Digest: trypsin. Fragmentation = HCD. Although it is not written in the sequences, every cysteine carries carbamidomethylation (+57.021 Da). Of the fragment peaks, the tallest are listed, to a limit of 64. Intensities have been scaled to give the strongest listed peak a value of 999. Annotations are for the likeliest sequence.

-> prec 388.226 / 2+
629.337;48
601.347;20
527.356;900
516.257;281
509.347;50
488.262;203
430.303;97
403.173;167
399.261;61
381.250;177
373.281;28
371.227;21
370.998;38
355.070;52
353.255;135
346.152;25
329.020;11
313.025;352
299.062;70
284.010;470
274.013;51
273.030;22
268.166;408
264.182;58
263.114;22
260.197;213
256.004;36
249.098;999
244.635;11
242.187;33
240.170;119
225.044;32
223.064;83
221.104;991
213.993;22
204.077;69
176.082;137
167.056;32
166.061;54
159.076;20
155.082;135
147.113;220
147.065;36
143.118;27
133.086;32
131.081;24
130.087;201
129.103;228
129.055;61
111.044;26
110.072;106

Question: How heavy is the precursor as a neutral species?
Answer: With 1.00728 as the proton mass, (m/z − 1.00728) × 2 = 774.437 Da.

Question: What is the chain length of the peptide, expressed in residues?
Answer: Peptide length = 7 residues.

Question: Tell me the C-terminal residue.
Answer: K, that is, lysine.

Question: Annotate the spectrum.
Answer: y1 +K at 147.113; y2 +L at 260.197; y3 +I at 373.281; y4 +G at 430.303; y5 +P at 527.356; y5 2+ at 264.182; b2 +(pyro)-QH at 249.098; b3 +P at 346.152; b4 +G at 403.173; b5 +I at 516.257; b6 +L at 629.337; y1-H2O at 129.103; y1-NH3 at 130.087; y2-H2O at 242.187; a2 at 221.104; a5 at 488.262; a6 at 601.347; int. PG at 155.082; int. PGI at 268.166; int. PGIL at 381.250; imm H at 110.072

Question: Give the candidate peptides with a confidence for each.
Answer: (pyro)-QHPGILK
ID confidence: 0.98

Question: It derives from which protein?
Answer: Ribosome assembly protein METTL17, mitochondrial (METTL17, Q9H7H0), residues 51 to 57.

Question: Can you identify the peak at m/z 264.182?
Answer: What appears at m/z 264.182 is y5 2+, namely the last 5 residues (PGILK), charge 2+.

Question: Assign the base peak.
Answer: The identity of the m/z 249.098 peak is b2: the first 2 residues (QH), charge 1+.